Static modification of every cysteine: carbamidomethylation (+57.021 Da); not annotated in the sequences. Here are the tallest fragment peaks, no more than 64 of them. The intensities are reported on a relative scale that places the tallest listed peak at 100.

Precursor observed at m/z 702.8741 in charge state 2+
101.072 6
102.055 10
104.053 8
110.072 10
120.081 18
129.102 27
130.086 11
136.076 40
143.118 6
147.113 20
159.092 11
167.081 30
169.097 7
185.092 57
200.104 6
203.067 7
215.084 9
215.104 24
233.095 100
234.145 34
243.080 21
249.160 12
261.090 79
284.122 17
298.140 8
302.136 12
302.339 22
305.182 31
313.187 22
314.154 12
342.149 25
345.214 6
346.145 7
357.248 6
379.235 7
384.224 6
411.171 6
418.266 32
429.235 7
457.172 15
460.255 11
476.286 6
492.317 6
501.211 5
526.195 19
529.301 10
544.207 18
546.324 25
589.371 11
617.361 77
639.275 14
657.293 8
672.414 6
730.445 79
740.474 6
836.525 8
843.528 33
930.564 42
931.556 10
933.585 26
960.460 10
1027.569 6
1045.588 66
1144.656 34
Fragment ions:
147.113 → y1
234.145 → y2
305.182 → y3
418.266 → y4
546.324 → y5
617.361 → y6
730.445 → y7
843.528 → y8
930.564 → y9
1045.588 → y10
1144.656 → y11
261.090 → b2
129.102 → y1-H2O
130.086 → y1-NH3
529.301 → y5-NH3
1027.569 → y10-H2O
243.080 → b2-H2O
342.149 → b3-H2O
457.172 → b4-H2O
544.207 → b5-H2O
657.293 → b6-H2O
102.055 → a1
233.095 → a2
200.104 → internal-AQ
203.067 → internal-DS
215.104 → internal-VD
284.122 → internal-VDS-H2O
302.136 → internal-VDS
313.187 → internal-LAQ
346.145 → internal-MVD
384.224 → internal-AQLA
429.235 → internal-DSLL
101.072 → immonium Q
104.053 → immonium M
Best match: EMVDSLLAQLASK
Estimated confidence: 99%
Formula: C60H105N15O21S | Calculated mass: 1403.7330 Da | Error: +0.4 ppm | Cleavages seen: 11 of 12 | Neutral mass: 1403.734 Da | Order not shown by the fragments: E1-M2

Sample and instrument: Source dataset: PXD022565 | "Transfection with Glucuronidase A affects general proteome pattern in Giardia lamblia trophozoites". The sample material stems from Giardia duodenalis assemblage B. Proteolysis: trypsin. The instrument was Q Exactive HF, and the fragmentation method was HCD.